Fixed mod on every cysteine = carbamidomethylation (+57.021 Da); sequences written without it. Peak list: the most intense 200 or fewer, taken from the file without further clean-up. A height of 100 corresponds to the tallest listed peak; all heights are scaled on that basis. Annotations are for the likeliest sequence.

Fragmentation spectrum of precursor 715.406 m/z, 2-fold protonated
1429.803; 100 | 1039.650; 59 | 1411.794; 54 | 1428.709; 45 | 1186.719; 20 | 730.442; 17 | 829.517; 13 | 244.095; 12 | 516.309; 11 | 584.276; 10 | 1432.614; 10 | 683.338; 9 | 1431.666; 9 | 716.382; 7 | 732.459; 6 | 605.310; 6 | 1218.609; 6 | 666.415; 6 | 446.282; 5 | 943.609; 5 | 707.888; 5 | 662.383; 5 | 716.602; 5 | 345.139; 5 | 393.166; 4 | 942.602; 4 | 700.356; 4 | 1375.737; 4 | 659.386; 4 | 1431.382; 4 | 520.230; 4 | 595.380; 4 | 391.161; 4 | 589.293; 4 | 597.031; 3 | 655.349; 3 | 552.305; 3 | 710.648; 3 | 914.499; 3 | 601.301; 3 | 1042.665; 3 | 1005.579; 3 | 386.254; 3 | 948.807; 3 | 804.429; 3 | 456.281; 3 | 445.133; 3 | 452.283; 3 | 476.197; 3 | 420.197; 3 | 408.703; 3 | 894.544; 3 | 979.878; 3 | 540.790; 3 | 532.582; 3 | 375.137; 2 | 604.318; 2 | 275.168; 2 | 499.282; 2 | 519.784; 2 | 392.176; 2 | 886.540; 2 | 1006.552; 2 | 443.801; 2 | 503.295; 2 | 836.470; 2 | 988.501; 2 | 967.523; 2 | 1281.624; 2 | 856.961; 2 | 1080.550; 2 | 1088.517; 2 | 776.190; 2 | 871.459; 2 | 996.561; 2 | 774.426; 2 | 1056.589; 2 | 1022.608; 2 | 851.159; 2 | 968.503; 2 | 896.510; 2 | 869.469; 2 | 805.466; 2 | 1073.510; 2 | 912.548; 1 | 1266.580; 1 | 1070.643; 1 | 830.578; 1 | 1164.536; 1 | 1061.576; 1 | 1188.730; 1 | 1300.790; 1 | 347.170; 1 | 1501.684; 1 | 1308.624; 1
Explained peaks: 1429.80 p+; 1039.65 y9+; 1186.72 y10+; 730.44 y6+; 829.52 y7+; 244.10 b2+; 516.31 y5+; 584.28 b5-NH3+; 683.34 b6-NH3+; 666.42 int(PLVK(+86.04)AA); 942.60 y8+; 700.36 b6+; 595.38 int(PLVK(+86.04)A); 391.16 b3+; 914.50 b7+; 601.30 b5+; 456.28 int(VK(+86.04)AA); 275.17 y2+; 499.28 y5-NH3+; 519.78 b9-H2O++; 967.52 b8-H2O+; 1056.59 b9+; 1022.61 y9-NH3+; 968.50 b8-NH3+
Leading candidate: QDFPLVK(+86.04)AAVQK
Reliability: 0.90
Calculated monoisotopic mass: 1428.7977 Da; Intensity explained: 49%; Protein's organism: Mus musculus; Neutral mass: 1428.797 Da; Residues the ladder does not order: Q1-D2, Q11-K12

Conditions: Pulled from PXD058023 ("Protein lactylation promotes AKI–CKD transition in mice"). The biological material was derived from Mus musculus. The sample: material: kidney. Cleaved with trypsin. What were the spectra measured on? timsTOF Pro. Fragment peaks have been charge-reduced to 1+ wherever their charge could be determined.